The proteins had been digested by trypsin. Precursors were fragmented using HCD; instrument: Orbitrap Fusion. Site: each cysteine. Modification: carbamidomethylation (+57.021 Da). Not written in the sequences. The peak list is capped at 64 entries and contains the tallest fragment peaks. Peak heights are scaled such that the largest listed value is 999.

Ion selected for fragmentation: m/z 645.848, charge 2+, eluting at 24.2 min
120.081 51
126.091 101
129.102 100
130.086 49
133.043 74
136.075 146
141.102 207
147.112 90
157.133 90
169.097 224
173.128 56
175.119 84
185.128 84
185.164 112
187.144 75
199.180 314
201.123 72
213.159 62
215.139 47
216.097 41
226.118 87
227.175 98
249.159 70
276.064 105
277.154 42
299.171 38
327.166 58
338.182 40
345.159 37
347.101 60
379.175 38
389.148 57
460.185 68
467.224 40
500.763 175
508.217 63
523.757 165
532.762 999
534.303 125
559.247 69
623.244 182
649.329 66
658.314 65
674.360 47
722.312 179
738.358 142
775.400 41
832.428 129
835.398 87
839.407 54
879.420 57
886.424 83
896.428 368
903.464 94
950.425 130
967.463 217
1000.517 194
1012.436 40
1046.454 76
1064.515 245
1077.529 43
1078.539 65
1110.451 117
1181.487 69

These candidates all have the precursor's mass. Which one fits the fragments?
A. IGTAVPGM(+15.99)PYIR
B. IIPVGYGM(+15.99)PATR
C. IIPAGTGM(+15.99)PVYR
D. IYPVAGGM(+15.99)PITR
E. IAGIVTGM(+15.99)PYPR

The answer is C, IIPAGTGM(+15.99)PVYR. Counting the matched b and y ions gives 1 for A, 5 for B, 10 for C, 2 for D and 2 for E.

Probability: 99%
Fragment annotation: 136.075 [Imm-Y] | 141.102 [int(PA-CO)] | 169.097 [int(PA)] | 175.119 [y1] | 199.180 [a2] | 216.097 [int(GTG)] | 226.118 [int(PAG)] | 227.175 [b2] | 327.166 [int(PAGT)] | 338.182 [y2] | 500.763 [y10-CH4SO++] | 523.757 [y10-H2O++] | 532.762 [y10++] | 534.303 [y4] | 674.360 [y6-CH4SO] | 738.358 [y6] | 832.428 [y8-CH4SO] | 839.407 [y7] | 896.428 [y8] | 903.464 [y9-CH4SO] | 967.463 [y9] | 1000.517 [y10-CH4SO] | 1064.515 [y10]